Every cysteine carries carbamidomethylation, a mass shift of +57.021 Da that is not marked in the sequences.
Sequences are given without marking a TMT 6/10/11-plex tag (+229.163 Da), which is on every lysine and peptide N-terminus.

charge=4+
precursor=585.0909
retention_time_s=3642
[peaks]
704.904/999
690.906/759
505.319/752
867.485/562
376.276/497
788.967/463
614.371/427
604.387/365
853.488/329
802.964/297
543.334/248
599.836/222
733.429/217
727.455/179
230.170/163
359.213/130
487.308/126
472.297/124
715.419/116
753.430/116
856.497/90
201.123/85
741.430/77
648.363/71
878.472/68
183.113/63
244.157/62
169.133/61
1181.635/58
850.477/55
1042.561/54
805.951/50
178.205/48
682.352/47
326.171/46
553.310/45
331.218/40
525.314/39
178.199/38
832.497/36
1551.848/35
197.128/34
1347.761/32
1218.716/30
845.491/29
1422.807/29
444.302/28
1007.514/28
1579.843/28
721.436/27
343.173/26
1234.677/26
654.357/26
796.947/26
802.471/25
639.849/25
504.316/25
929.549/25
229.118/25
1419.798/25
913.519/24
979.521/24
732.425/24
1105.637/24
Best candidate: EIAALEGERPLPVEVEK
P(correct): 99%
Formula: C99[13C]8H179N23[15N]2O32
From protein: Hepatoma-derived growth factor (Hdgf, P51859)
Species: Mus musculus
Observed mass: 2336.334 Da
Order not fixed by the main ion series: none
Peak labels: 376.276 (y1) | 505.319 (y2) | 604.387 (y3) | 733.429 (y4) | 832.497 (y5) | 929.549 (y6) | 741.430 (y11++) | 805.951 (y12++) | 359.213 (b1) | 472.297 (b2) | 543.334 (b3) | 614.371 (b4) | 727.455 (b5) | 856.497 (b6) | 913.519 (b7) | 1042.561 (b8) | 599.836 (b9++) | 648.363 (b10++) | 704.904 (b11++) | 753.430 (b12++) | 802.964 (b13++) | 867.485 (b14++) | 487.308 (y2-H2O) | 244.157 (y2-H2O++) | 715.419 (y4-H2O) | 732.425 (y11-H2O++) | 796.947 (y12-H2O++) | 853.488 (y13-H2O++) | 1181.635 (b9-NH3) | 639.849 (b10-NH3++) | 331.218 (a1) | 444.302 (a2) | 169.133 (int(PV-CO)) | 197.128 (int(PV)) | 201.123 (int(VE-CO)) | 229.118 (int(VE)) | 326.171 (int(PVE)) | 343.173 (int(GER)) | 230.170 (cleaved tag)

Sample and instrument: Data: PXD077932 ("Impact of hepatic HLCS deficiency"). Species: Mus musculus. Recorded for this sample: run type: fraction series; material: liver; genotype: Hlcs floxed; time: 24 h fasted; tmt mix: eGFP-injected control and iCre-injected Hlcs liver knockout; fraction: 15. The peptides come from proteins digested with trypsin. Instrument: Orbitrap Fusion Lumos (fragmentation by HCD).